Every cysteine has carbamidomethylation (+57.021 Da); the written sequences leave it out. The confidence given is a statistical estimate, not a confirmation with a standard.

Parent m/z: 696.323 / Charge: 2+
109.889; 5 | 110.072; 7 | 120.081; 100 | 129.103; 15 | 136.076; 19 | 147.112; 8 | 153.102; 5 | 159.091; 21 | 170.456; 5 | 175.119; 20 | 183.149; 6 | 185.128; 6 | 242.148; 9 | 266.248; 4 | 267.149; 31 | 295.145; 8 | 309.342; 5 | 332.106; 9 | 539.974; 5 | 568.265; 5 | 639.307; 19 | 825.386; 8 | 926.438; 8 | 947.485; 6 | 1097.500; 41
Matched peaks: 120.081 F immonium, 1097.500 y9, 267.149 a2, 159.091 W immonium, 175.119 y1, 136.076 Y immonium, 639.307 y5, 825.386 y6, 926.438 y7, 295.145 b2, 568.265 y4
Likeliest peptide: FFGNTWAETYR (prob. 99%)
Mods: none; Elemental formula: C66H86N16O18; Explained intensity: 74%; Cleavages seen: 6 of 10; Protein's organism: Felis catus; Measured neutral mass: 1390.631 Da; Order not fixed by the main ion series: G3-N4, E8-Y10

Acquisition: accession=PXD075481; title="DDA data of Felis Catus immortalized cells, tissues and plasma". Sampled organism(s): Felis catus. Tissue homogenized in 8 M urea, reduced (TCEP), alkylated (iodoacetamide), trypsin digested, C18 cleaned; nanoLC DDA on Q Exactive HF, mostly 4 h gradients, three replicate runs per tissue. The sample: material: brain tissue; health: healthy. Digestion enzyme: trypsin. The spectra come from Q Exactive HF, and fragmentation was by HCD.